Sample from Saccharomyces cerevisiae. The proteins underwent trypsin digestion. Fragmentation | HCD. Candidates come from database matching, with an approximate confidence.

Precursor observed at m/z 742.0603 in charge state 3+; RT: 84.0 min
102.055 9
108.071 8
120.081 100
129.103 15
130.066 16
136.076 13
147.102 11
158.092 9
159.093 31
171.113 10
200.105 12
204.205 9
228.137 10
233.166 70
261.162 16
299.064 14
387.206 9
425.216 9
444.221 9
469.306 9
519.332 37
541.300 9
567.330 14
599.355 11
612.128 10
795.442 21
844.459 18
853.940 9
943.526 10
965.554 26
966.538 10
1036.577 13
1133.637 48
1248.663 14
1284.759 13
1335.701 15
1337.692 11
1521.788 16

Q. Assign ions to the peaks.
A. y4 519.332, y6 +FE 795.442, y8 +GI 965.554, y9 +A 1036.577, y10 +P 1133.637, y10 2+ 567.330, y11 +D 1248.663, y12 +S 1335.701, y13 +W 1521.788, y15 2+ +NA 853.940, b2 +FL 261.162, y1-H2O 129.103, b4-H2O 387.206, a2 233.166, LG internal 171.113, IN internal 228.137, imm. E 102.055, imm. F 120.081, imm. W 159.093

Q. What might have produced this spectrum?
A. FLGSINAWSDPAGIFEPFKK - 99%

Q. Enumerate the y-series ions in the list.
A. y4, y6, y8, y9, y10, y11, y12, y13 and y15.

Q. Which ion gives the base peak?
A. The peak at m/z 120.081 is imm. F: the immonium ion of phenylalanine.